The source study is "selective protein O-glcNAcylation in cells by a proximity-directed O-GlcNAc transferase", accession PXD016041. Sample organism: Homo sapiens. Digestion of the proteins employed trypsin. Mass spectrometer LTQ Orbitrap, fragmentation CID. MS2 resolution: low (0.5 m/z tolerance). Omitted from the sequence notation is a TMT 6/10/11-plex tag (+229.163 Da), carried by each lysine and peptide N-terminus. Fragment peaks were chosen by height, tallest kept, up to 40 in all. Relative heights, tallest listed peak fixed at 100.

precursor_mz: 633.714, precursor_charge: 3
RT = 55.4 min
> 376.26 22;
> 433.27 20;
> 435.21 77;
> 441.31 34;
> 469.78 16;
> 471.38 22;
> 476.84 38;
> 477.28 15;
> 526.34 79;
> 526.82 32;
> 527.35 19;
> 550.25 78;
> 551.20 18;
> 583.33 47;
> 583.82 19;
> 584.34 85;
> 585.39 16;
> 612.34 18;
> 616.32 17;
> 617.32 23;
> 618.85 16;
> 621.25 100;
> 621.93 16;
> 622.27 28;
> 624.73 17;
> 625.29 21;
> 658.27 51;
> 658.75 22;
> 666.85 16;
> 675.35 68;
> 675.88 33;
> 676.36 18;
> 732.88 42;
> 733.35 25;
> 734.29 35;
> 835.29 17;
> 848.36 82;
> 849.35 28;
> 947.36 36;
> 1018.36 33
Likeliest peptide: FGVLSDNFKGK, probability 0.95
Modifications: only the fixed ones | Molecular formula: C80[13C]12H146N17[15N]3O22 | Monoisotopic mass: 1898.1234 Da | Matched intensity: 27% | Cleavages seen: 4 of 10 | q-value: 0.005 | Source protein: Amidophosphoribosyltransferase (PPAT, Q06203) | Protein positions: 373-383 | Protein's organism: Homo sapiens | Observed mass: 1898.120 Da | Stretches of unproven order: F1-S5, N7-K9
Fragment annotation: 376.26 (y(1)); 433.27 (y(2)); 526.34 (y(5)²⁺); 584.34 (y(6)²⁺); 733.35 (b(5) or y(9)²⁺); 734.29 (b(9)²⁺); 848.36 (b(6)); 849.35 (b(6) 13C)